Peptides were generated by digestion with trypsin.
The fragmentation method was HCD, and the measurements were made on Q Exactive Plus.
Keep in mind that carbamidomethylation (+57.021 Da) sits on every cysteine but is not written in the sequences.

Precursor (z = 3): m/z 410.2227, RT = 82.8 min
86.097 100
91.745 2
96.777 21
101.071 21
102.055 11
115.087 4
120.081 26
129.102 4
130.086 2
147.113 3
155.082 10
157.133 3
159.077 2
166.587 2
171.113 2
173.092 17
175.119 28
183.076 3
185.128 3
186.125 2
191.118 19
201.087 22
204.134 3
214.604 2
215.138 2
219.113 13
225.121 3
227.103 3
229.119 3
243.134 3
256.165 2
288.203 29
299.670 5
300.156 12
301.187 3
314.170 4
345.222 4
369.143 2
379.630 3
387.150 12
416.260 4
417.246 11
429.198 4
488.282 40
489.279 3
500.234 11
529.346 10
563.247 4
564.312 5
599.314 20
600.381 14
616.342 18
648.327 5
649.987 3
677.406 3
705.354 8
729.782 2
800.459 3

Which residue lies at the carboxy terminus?
Arginine, R.

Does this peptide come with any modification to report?
No modifications to list.

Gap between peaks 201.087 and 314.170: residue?
Spacing 113.083 -> leucine or isoleucine (L/I), residue mass 113.084.

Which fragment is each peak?
L/I immonium at 86.097; Q immonium at 101.071; E immonium at 102.055; int AL-CO at 157.133; a2 at 173.092; y1 at 175.119; b2-H2O at 183.076; int AL at 185.128; b2 at 201.087; int EL-CO at 215.138; int LD at 229.119; int EL at 243.134; y2 at 288.203; y5-H2O++ at 299.670; int LDA at 300.156; b3 at 314.170; y3 at 417.246; b4 at 429.198; y4 at 488.282; b5 at 500.234; y5-NH3 at 599.314; y5 at 616.342; y7 at 800.459

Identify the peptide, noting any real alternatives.
AELDALQAEIR (confident)

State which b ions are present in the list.
b2, b3, b4 and b5.

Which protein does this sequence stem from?
Serine--tRNA ligase (serS, P0A8L3, Escherichia coli), residues 87 to 97.

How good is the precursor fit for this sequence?
Taking 410.2226 as the calculated m/z, the error equals +0.3 ppm.

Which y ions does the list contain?
y1, y2, y3, y4, y5 and y7.